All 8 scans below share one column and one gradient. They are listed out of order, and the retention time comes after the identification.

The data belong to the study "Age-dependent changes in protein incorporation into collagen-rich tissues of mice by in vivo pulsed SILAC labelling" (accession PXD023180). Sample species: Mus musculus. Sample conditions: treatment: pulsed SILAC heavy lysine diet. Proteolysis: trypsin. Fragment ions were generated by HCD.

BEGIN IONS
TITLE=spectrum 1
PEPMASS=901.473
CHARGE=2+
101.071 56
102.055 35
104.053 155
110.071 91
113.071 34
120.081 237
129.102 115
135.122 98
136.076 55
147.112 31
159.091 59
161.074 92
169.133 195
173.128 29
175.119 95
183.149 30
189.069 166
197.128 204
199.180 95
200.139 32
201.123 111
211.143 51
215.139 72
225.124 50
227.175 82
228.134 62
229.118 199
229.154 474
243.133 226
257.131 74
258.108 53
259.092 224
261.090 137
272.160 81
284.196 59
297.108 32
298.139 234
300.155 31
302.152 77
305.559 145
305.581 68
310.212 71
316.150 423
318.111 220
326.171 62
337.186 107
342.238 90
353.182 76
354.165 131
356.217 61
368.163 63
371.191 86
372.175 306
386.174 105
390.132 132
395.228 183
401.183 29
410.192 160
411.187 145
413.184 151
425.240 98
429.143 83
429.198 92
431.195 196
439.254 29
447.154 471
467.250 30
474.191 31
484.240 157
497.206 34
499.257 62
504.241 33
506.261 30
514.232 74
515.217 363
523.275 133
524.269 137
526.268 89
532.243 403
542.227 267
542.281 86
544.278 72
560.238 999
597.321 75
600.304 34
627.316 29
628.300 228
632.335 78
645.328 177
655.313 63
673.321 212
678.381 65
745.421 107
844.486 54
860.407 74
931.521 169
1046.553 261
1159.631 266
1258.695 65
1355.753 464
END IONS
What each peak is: imm E = 102.055; imm M = 104.053; y(1) = 175.119; a(2) = 201.123; b(2) = 229.118; b(3)-H2O = 298.139; internal-PVL = 310.212; b(3) = 316.150; internal-PVLD = 425.240; y(5) = 632.335; y(12)++ = 678.381; y(6) = 745.421; y(7) = 844.486; y(8) = 931.521; y(9) = 1046.553; y(10) = 1159.631; y(11) = 1258.695; y(12) = 1355.753
ID: LDSMPVLDSVLNETLR
P(correct): 0.99
RT: 69.7 min

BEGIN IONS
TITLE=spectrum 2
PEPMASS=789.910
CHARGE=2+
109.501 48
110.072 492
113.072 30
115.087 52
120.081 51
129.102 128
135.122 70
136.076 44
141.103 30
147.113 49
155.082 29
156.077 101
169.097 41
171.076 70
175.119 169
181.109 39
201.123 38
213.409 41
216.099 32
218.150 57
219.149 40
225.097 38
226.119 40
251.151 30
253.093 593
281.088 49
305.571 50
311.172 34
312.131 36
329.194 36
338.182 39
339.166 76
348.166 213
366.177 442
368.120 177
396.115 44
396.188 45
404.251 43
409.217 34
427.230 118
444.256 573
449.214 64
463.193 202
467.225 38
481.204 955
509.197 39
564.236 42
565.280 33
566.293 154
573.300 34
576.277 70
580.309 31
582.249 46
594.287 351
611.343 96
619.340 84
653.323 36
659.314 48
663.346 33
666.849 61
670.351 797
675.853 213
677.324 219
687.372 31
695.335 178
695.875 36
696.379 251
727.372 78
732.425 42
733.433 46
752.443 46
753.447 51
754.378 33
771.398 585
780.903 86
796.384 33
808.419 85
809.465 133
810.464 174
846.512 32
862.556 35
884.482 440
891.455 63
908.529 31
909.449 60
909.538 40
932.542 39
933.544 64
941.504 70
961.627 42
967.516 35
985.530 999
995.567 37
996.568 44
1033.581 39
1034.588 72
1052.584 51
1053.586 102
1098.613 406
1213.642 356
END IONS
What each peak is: imm H = 110.072; internal-PA-CO = 141.103; internal-PA = 169.097; y(1) = 175.119; a(2) = 201.123; internal-DH-CO = 225.097; internal-DH = 253.093; y(3)-H2O = 329.194; a(3) = 338.182; b(3)-H2O = 348.166; b(3) = 366.177; internal-DHD = 368.120; y(4)-NH3 = 427.230; y(4) = 444.256; b(4)-H2O = 463.193; internal-HDIT = 467.225; b(4) = 481.204; a(5) = 566.293; y(5) = 573.300; b(5)-H2O = 576.277; b(5) = 594.287; y(6)-NH3 = 653.323; y(12)-H2O++ = 666.849; y(6) = 670.351; y(12)++ = 675.853; b(6)-H2O = 677.324; b(6) = 695.335; y(7)-NH3 = 754.378; y(7) = 771.398; parent-H2O++ = 780.903; b(7) = 808.419; y(8) = 884.482; b(8)-H2O = 891.455; y(9)-H2O = 967.516; y(9) = 985.530; y(10) = 1098.613; y(11) = 1213.642
ID: LDHDITLTPEPATR
P(correct): 0.99
RT: 37.1 min

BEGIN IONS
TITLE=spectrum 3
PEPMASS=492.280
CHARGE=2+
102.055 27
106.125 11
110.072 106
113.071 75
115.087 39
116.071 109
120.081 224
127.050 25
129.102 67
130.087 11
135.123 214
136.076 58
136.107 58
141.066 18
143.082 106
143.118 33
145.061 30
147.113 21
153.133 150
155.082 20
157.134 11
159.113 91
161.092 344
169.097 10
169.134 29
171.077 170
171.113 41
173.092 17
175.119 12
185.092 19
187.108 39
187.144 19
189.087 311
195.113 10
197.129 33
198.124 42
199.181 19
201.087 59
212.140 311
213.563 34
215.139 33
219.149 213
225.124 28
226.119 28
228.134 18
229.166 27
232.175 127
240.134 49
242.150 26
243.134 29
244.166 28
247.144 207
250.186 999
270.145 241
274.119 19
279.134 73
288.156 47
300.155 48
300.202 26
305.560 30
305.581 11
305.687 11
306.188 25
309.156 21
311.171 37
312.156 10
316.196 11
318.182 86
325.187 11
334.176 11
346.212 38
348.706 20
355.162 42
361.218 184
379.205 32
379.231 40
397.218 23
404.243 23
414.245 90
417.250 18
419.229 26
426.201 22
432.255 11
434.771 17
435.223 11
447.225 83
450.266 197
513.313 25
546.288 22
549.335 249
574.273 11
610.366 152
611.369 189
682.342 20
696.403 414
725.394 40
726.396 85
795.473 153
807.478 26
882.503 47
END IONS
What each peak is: imm E = 102.055; imm F = 120.081; y(1)-H2O = 135.123; y(1)-NH3 = 136.107; internal-VA-CO = 143.118; y(1) = 153.133; internal-SV-CO = 159.113; a(2) = 161.092; internal-SV-H2O = 169.097; b(2)-H2O = 171.077; internal-VA = 171.113; internal-AE-CO = 173.092; internal-SV = 187.108; b(2) = 189.087; internal-AE = 201.087; internal-VF-CO = 219.149; y(2)-H2O = 232.175; internal-VF = 247.144; y(2) = 250.186; b(3)-H2O = 270.145; b(3) = 288.156; internal-VAE = 300.155; internal-FVA = 318.182; internal-SVF = 334.176; internal-VFV = 346.212; y(6)++ = 348.706; y(3)-H2O = 361.218; y(3) = 379.231; internal-VFVA = 417.250; y(4)-H2O = 432.255; b(4) = 435.223; internal-FVAE = 447.225; y(4) = 450.266; y(5) = 549.335; y(6) = 696.403; y(7) = 795.473; y(8) = 882.503
ID: TSVFVAEPK[+6.0201]
P(correct): 0.99
RT: 34.4 min

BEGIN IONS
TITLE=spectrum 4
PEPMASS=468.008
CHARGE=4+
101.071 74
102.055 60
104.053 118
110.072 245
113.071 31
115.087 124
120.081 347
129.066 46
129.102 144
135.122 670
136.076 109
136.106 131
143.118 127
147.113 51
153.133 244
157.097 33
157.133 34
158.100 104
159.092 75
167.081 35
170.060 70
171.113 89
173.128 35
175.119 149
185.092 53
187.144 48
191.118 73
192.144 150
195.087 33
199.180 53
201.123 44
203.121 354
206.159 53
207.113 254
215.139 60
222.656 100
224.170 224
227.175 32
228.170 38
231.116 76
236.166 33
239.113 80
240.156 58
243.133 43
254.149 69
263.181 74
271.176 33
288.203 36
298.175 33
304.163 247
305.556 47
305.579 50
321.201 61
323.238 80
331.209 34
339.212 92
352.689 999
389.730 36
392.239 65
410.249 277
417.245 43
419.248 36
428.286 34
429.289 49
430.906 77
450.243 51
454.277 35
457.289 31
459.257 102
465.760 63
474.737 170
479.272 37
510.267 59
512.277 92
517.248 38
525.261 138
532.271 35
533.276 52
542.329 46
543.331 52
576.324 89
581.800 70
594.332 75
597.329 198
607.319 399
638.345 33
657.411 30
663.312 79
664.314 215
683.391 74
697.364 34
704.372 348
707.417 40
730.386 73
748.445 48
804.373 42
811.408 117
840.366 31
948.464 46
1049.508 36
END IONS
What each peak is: a(2) = 101.071; imm E = 102.055; imm M = 104.053; imm H = 110.072; imm F = 120.081; b(2) = 129.066; y(1)-H2O = 135.122; y(1)-NH3 = 136.106; y(1) = 153.133; y(2)-H2O = 206.159; y(2) = 224.170; b(3) = 263.181; internal-PSL = 298.175; y(3) = 323.238; internal-GK[+6.0201]F = 339.212; b(4)-H2O = 392.239; b(4) = 410.249; y(4) = 454.277; y(8)++ = 474.737; y(9)++ = 525.261; b(6)-H2O = 576.324; y(10)++ = 581.800; b(6) = 594.332; y(11)++ = 638.345; y(6) = 697.364; b(7) = 707.417; y(13)++ = 730.386; y(7) = 811.408; y(8) = 948.464; y(9) = 1049.508
ID: AGK[+6.0201]FPSLLTHNENMVAK[+6.0201]
P(correct): 0.99
RT: 36.4 min

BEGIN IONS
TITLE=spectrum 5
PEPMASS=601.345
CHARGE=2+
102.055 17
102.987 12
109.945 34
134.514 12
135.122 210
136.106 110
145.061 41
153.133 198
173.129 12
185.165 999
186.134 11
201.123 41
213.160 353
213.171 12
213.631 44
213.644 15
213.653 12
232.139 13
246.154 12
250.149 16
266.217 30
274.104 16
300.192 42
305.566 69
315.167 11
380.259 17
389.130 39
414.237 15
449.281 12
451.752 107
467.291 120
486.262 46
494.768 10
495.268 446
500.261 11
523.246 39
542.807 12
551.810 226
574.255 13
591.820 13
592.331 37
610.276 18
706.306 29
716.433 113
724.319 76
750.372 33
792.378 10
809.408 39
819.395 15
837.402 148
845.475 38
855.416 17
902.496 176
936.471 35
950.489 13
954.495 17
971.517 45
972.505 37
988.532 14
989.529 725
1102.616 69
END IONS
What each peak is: imm E = 102.055; y(1)-H2O = 135.122; y(1)-NH3 = 136.106; internal-SG = 145.061; y(1) = 153.133; internal-LS-CO = 173.129; a(2) = 185.165; internal-LS = 201.123; b(2) = 213.160; internal-DK[+6.0201] = 250.149; y(2) = 266.217; internal-SGE = 274.104; b(3) = 300.192; internal-SNI = 315.167; y(3) = 380.259; internal-SGED = 389.130; y(7)-H2O++ = 414.237; y(4)-H2O = 449.281; y(8)++ = 451.752; y(4) = 467.291; y(9)++ = 495.268; y(10)-H2O++ = 542.807; y(10)++ = 551.810; y(6) = 716.433; y(7) = 845.475; y(8) = 902.496; b(9) = 936.471; y(9)-H2O = 971.517; y(9)-NH3 = 972.505; y(9) = 989.529; y(10) = 1102.616
ID: VLSGEDK[+6.0201]SNIK[+6.0201]
P(correct): 0.99
RT: 22.6 min

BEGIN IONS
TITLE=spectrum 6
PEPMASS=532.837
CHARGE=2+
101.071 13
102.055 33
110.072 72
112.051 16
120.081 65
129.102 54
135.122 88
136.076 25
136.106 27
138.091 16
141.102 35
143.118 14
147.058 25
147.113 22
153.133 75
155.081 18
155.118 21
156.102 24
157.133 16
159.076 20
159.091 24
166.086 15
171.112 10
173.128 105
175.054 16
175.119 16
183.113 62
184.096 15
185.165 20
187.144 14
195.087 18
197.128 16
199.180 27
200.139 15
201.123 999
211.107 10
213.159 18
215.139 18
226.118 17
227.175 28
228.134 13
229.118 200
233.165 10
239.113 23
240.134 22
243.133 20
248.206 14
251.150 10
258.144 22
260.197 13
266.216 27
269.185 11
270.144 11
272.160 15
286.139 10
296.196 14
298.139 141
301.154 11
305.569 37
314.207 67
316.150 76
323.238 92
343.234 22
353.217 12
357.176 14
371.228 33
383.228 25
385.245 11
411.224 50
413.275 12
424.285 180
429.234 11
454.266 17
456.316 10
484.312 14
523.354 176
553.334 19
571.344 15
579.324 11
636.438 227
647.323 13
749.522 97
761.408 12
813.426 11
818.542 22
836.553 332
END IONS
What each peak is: y(1)-H2O = 135.122; y(1)-NH3 = 136.106; internal-GL-CO = 143.118; y(1) = 153.133; internal-TG = 159.076; internal-GL = 171.112; internal-IV-CO = 185.165; internal-LI-CO = 199.180; a(2) = 201.123; b(2)-H2O = 211.107; internal-IV = 213.159; internal-LI = 227.175; b(2) = 229.118; internal-VTG-H2O = 240.134; y(2)-H2O = 248.206; internal-VTG = 258.144; y(2) = 266.216; internal-TGL = 272.160; internal-LSL-H2O = 296.196; b(3)-H2O = 298.139; internal-LSL = 314.207; b(3) = 316.150; y(3) = 323.238; internal-IVTG = 371.228; b(4)-H2O = 411.224; internal-SLIV = 413.275; y(4) = 424.285; b(4) = 429.234; y(5) = 523.354; y(6) = 636.438; y(7) = 749.522; y(8)-H2O = 818.542; y(8) = 836.553
ID: DLSLIVTGLK[+6.0201]
P(correct): 0.99
RT: 60.0 min

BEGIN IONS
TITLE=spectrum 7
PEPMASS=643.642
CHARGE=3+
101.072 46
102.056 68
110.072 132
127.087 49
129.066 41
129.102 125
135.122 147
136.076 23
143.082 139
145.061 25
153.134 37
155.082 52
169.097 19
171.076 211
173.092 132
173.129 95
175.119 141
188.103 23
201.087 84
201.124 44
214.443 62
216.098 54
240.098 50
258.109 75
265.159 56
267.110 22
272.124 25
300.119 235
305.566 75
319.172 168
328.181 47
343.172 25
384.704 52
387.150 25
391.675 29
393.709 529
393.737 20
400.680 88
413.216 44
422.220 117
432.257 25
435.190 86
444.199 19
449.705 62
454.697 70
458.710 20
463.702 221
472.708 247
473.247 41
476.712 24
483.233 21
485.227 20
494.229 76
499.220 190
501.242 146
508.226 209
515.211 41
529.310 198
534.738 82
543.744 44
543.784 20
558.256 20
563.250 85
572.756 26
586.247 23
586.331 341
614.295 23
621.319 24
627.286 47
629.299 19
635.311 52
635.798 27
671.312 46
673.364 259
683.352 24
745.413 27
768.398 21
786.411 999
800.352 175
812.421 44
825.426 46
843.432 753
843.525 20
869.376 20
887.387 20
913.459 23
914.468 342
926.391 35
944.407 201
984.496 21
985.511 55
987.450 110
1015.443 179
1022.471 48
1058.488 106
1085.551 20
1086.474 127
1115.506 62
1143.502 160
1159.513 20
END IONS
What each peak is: internal-GA-CO = 101.072; imm E = 102.056; internal-GP-CO = 127.087; internal-GA = 129.066; internal-AA = 143.082; internal-SG = 145.061; internal-GP = 155.082; internal-P[+15.9949]G = 171.076; internal-P[+15.9949]S-CO = 173.092; y(1) = 175.119; internal-P[+15.9949]S = 201.087; internal-SGA = 216.098; internal-GP[+15.9949]S-H2O = 240.098; internal-GP[+15.9949]S = 258.109; y(5)++ = 265.159; internal-GTP[+15.9949] = 272.124; internal-P[+15.9949]GE = 300.119; y(3) = 319.172; y(7)-H2O++ = 328.181; b(3) = 343.172; y(8)-H2O++ = 384.704; internal-P[+15.9949]GES = 387.150; b(8)-H2O++ = 391.675; y(8)++ = 393.709; b(8)++ = 400.680; y(9)-H2O++ = 413.216; y(9)++ = 422.220; y(4) = 432.257; b(9)-H2O++ = 435.190; b(9)++ = 444.199; b(10)-H2O++ = 463.702; b(10)++ = 472.708; a(5) = 473.247; b(5)-H2O = 483.233; b(11)-H2O++ = 499.220; b(5) = 501.242; b(11)++ = 508.226; internal-P[+15.9949]GESGA = 515.211; y(5) = 529.310; b(12)-H2O++ = 534.738; b(12)++ = 543.744; b(13)-H2O++ = 563.250; y(6) = 586.331; b(6) = 614.295; b(7) = 671.312; y(7) = 673.364; y(8)-H2O = 768.398; y(8) = 786.411; b(8) = 800.352; y(9)-H2O = 825.426; y(9) = 843.432; b(9)-H2O = 869.376; b(9) = 887.387; y(10) = 914.468; b(10)-H2O = 926.391; b(10) = 944.407; y(11) = 985.511; a(11) = 987.450; b(11) = 1015.443; a(12) = 1058.488; b(12) = 1086.474; a(13) = 1115.506; b(13) = 1143.502
ID: GERGTP[+15.9949]GESGAAGP[+15.9949]SGPIGSR
P(correct): 0.90
RT: 23.2 min

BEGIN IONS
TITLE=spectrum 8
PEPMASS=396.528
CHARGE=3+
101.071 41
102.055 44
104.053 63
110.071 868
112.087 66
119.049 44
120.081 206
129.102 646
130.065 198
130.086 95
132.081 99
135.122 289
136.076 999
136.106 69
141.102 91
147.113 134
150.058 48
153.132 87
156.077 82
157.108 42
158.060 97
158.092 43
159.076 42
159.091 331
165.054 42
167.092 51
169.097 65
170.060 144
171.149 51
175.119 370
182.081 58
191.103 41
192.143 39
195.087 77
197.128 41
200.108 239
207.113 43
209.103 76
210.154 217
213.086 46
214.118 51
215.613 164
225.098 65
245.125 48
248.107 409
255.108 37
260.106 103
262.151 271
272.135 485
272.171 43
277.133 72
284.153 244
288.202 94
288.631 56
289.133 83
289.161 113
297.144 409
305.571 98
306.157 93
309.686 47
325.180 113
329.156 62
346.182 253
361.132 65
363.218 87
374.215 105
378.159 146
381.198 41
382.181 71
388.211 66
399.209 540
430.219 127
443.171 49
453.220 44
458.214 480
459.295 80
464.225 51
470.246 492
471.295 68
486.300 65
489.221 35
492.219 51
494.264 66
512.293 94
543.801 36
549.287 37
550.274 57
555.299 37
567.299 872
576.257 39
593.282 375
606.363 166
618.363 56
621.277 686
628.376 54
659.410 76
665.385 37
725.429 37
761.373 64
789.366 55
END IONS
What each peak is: imm H = 110.071; imm R-NH3 = 112.087; imm Y = 136.076; internal-PA-CO = 141.102; y(1)-H2O = 157.108; y(1)-NH3 = 158.092; imm W = 159.091; internal-PA = 169.097; y(1) = 175.119; y(3)-H2O++ = 191.103; y(3)++ = 200.108; internal-AH = 209.103; internal-HS = 225.098; y(2)-NH3 = 245.125; b(2)-NH3 = 255.108; y(2) = 262.151; b(2) = 272.135; y(5)++ = 284.153; internal-PAH = 306.157; y(3)-H2O = 381.198; y(3)-NH3 = 382.181; y(3) = 399.209; a(3) = 430.219; y(4)-NH3 = 453.220; b(3) = 458.214; y(4) = 470.246; y(5)-H2O = 549.287; y(5)-NH3 = 550.274; y(5) = 567.299; a(4) = 593.282; b(4) = 621.277; a(6) = 761.373; b(6) = 789.366
ID: RDWYPAHSR
P(correct): 0.99
RT: 24.7 min